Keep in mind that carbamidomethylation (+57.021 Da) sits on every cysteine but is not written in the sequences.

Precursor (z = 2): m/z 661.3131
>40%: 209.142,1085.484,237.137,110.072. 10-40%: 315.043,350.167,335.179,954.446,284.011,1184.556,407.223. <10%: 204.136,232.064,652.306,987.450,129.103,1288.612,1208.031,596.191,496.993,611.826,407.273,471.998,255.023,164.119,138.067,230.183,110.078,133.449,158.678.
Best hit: HVMATNTTMMGK
Estimated probability: 90%
Other candidates: none found
Molecular formula: C53H92N16O17S3
Precursor error: +9.7 ppm
Cleavages seen: 5 of 11
Source protein: Homeobox protein Mohawk (MKX, Q8IYA7)
Location: 233-244
Order taken from the database: A4-M9, G11-K12
Fragment annotation: {"110.072": "imm. H", "129.103": "y(1)-H2O", "204.136": "y(2)", "209.142": "a(2)", "237.137": "b(2)", "335.179": "y(3)", "350.167": "b(3)-H2O", "652.306": "p-H2O^2", "954.446": "y(9)", "987.450": "b(9)", "1085.484": "y(10)", "1184.556": "y(11)"}

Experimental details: The specimen is from Homo sapiens. The protease here was trypsin. Acquired with HCD fragmentation.